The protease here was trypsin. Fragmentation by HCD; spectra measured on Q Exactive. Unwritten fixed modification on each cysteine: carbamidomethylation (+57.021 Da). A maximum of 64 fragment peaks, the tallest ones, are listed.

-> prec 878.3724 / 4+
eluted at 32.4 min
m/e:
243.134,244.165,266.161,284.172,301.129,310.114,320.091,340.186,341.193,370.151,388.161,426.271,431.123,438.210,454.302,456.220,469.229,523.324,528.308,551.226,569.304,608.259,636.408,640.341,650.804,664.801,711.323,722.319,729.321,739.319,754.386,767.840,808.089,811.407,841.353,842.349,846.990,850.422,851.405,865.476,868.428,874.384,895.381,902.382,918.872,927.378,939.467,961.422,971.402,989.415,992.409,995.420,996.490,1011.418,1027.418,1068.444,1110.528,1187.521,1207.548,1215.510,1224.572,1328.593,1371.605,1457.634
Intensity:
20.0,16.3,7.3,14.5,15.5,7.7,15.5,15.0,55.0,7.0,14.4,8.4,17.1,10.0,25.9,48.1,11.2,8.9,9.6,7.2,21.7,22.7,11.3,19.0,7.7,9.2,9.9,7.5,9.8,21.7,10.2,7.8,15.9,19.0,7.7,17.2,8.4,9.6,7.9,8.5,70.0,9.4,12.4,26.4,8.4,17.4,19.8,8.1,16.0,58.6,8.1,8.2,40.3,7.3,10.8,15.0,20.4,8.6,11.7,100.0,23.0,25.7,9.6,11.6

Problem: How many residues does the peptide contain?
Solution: A total of 32 residues.

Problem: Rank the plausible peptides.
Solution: FGFSYHYSPEIEAEGDM[Oxidation]YM[Oxidation]NNGAGGNAIDGHK
ID confidence: firm

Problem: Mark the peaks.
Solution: 243.134 EI internal, 266.161 y2-H2O, 284.172 y2, 301.129 YH internal, 310.114 DGH internal, 320.091 GDM[Oxidation] internal, 340.186 PEI internal, 341.193 y3, 370.151 SYH-H2O internal, 388.161 SYH internal, 438.210 y4-H2O, 456.220 y4, 469.229 PEIE internal, 551.226 SYHY internal, 569.304 y5, 608.259 b10²⁺, 640.341 y6, 664.801 b11²⁺, 711.323 a6, 729.321 b12²⁺, 739.319 b6, 754.386 y7, 767.840 y15²⁺, 811.407 y8, 841.353 y16²⁺, 850.422 y9-H2O, 851.405 y9-NH3, 868.428 y9, 874.384 a7, 895.381 y18-CH4SO²⁺, 902.382 b7, 918.872 y18-NH3²⁺, 927.378 y18²⁺, 939.467 y10, 961.422 a8, 971.402 b8-H2O, 989.415 b8, 995.420 y20-CH4SO²⁺, 996.490 y11, 1027.418 y20²⁺, 1110.528 y12, 1187.521 a10, 1207.548 y13-NH3, 1215.510 b10, 1224.572 y13, 1328.593 b11, 1371.605 y14, 1457.634 b12